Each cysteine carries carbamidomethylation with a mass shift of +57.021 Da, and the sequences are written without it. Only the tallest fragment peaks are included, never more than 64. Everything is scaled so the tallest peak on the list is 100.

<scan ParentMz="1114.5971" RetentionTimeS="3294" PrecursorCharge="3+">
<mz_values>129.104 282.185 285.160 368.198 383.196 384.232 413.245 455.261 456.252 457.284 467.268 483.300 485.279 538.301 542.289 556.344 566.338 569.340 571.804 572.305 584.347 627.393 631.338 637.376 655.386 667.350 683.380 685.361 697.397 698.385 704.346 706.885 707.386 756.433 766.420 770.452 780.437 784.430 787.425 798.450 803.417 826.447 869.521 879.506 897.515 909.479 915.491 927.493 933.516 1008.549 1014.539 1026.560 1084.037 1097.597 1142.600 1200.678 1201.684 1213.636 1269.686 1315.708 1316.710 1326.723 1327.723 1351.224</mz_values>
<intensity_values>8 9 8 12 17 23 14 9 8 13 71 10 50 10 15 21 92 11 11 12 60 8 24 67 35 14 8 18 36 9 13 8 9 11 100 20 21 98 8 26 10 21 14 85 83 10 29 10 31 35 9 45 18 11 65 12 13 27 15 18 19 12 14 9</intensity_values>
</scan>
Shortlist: {"KLTEQGIYPAVDPLASSSSALAPEIVGAEHYK": "90%"}
Modified residues: none | Molecular formula: C150H237N37O49 | Precursor error: +15.1 ppm | Bonds covered: 10 of 31 | Source protein: ATP synthase subunit beta (atpD, A0AAW8R8P2) | Observed mass: 3340.769 Da | Order not fixed by the main ion series: K1-I7, P9-V11, L14-A20, P23-I25, G27-K32
Fragment annotation:
704.346,y6
803.417,y7
1142.600,y10
571.804,y10++
1213.636,y11
1326.723,y12
770.452,b7
933.516,b8
1200.678,b11
1315.708,b12
706.885,b13++
129.104,y1-H2O
572.305,y10++ 13C
707.386,b13++ 13C
1201.684,b11 13C
1316.710,b12 13C
1327.723,y12 13C

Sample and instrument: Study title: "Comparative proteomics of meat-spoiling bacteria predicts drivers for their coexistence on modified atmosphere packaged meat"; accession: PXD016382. Recorded for this sample: material: bacterial cells; medium: meat simulation medium; time: exponential growth phase. Cleaved with trypsin. Fragmentation was carried out by HCD, with Q Exactive HF-X as the instrument.